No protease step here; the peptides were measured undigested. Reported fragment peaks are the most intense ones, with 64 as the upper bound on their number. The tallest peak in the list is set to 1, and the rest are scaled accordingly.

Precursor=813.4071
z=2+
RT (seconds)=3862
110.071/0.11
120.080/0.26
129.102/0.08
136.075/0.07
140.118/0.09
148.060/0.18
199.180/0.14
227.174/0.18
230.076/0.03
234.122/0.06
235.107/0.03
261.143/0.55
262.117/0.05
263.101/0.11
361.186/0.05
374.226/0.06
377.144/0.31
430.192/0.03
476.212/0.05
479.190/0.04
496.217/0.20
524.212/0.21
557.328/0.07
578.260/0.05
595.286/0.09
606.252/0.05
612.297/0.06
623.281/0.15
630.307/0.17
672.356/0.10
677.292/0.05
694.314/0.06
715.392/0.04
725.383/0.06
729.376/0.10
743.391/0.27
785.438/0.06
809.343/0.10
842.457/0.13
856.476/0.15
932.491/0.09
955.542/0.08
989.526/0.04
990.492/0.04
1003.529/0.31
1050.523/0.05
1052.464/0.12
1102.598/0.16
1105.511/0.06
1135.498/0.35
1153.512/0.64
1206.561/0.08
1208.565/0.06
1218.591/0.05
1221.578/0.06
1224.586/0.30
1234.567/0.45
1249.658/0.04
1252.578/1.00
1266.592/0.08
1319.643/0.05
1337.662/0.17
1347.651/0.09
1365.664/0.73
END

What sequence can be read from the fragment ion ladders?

Neutral precursor mass: 1624.800 Da, from m/z 813.4071 at charge 2+.

y fragments, read from the C-terminus, starting with one water and one proton (19.018):
y1 148.060: +129.042 = E
y2 261.143: +113.083 = L/I
y3 374.226: +113.083 = L/I
y 932.491: +558.265 = a gap, left open
y 1003.529: +71.038 = A
y 1102.598: +99.069 = V
y 1249.658: +147.060 = F
Delta mass, final y ion to intact peptide (MH+): 376.15 = a gap, left open

b ladder from the N-terminus, baseline proton = 1.007:
b2 263.101: +262.094 = a gap that fits D + F, or M + M (order open)
b3 377.144: +114.043 = N
b4 524.212: +147.068 = F
b5 623.281: +99.069 = V
b6 694.314: +71.033 = A
b7 809.343: +115.029 = D
b9 1052.464: +243.121 = a gap that fits D + K, or R + S (order open)
b10 1153.512: +101.048 = T
b11 1252.578: +99.066 = V
b12 1365.664: +113.086 = L/I
Mass difference, last b ion to MH+ minus H2O: 242.13 = a gap that fits E + L/I, or K + N (order open)

From these steps alone: [262.094]NFVAD[243.121]TVLLE. Any L could be I.

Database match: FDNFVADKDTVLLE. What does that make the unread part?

262.094 Da is FD, whose residues add up to 262.095.
243.121 Da is KD, whose residues add up to 243.122.
The peptide's calculated mass is 1624.798 Da.

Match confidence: 99%
Interpreted peaks:
* 1252.58 = b11
* 1365.66 = b12
* 1153.51 = b10
* 261.14 = y2
* 1234.57 = b11-H2O
* 1135.50 = b10-H2O
* 1003.53 = y9
* 377.14 = b3
* 1224.59 = a11
* 120.08 = imm(F)
* 524.21 = b4
* 496.22 = a4
* 227.17 = LL internal
* 148.06 = y1
* 1337.66 = a12
* 1102.60 = y10
* 623.28 = b5
* 199.18 = LL-CO internal
* 1052.46 = b9
* 263.10 = b2
* 809.34 = b7
* 932.49 = y8
* 595.29 = a5
* 1347.65 = b12-H2O
* 694.31 = b6
* 234.12 = NF-CO internal
* 374.23 = y3
* 476.21 = DNFV internal
* 262.12 = NF internal
* 361.19 = NFV internal
* 606.25 = b5-NH3
* 677.29 = b6-NH3
* 1249.66 = y11
* 230.08 = DN internal
* 430.19 = ADKD internal
* 235.11 = a2